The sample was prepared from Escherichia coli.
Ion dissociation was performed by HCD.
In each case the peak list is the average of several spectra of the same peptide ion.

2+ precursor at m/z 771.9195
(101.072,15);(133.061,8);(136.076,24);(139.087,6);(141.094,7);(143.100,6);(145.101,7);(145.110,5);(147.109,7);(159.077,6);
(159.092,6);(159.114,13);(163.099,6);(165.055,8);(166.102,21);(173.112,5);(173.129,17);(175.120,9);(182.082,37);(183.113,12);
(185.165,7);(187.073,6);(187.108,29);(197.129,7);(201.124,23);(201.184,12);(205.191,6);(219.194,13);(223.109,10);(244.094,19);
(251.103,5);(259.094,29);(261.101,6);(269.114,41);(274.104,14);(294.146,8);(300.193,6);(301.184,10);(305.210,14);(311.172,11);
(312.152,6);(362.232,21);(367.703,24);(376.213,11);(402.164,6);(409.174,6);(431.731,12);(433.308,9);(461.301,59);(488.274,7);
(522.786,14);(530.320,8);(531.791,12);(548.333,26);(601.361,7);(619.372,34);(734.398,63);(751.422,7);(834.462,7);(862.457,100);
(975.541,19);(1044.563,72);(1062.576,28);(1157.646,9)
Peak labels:
  101.072 Q immonium
  136.076 Y immonium
  159.077 internal-SA
  159.114 internal-VS-28
  173.129 internal-IS-28
  182.082 y1
  183.113 internal-IS-18
  187.073 internal-AD
  187.108 internal-VS
  201.124 internal-IS
  244.094 internal-DQ
  251.103 y2-18
  269.114 y2
  274.104 internal-SAD
  300.193 internal-SIV
  305.210 tag ion
  362.232 b1
  402.164 internal-SADQ
  433.308 a2
  461.301 b2
  530.320 b3-18
  548.333 b3
  601.361 b4-18
  619.372 b4
  734.398 b5
  834.462 a6
  862.457 b6
  975.541 b7
  1044.563 b8-18
  1062.576 b8
  1157.646 b9-18
Possible peptides:
#1 [iTRAQ8plex]-GVSADQISIVSY (99%)
Modifications: an iTRAQ 8-plex tag on the N-terminus; Chemical formula: C61[13C]7H111N16[15N]O23; Calculated monoisotopic mass: 1541.8244 Da; Bond coverage: 10 of 11